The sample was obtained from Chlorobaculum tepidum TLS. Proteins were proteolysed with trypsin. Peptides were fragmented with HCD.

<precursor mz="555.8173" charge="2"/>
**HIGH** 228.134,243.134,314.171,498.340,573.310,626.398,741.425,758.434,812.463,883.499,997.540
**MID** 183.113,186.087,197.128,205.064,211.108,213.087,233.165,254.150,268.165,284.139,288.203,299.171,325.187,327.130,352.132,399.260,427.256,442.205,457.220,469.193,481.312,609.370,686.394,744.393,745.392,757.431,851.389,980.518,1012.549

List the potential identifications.
INAADQPLLR 0.99

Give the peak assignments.
186.087	int. NA
211.108	b2-NH3
228.134	b2
288.203	y2
299.171	b3
481.312	y4-NH3
498.340	y4
609.370	y5-NH3
626.398	y5
741.425	y6
812.463	y7
883.499	y8
980.518	y9-NH3
997.540	y9
Probably co-isolated: M[Oxidation]GFAIAANAAR, charge 2, m/z 554.78; its peaks: b2 205.064, b3 352.132, y6 573.310, y7 686.394, y8 757.431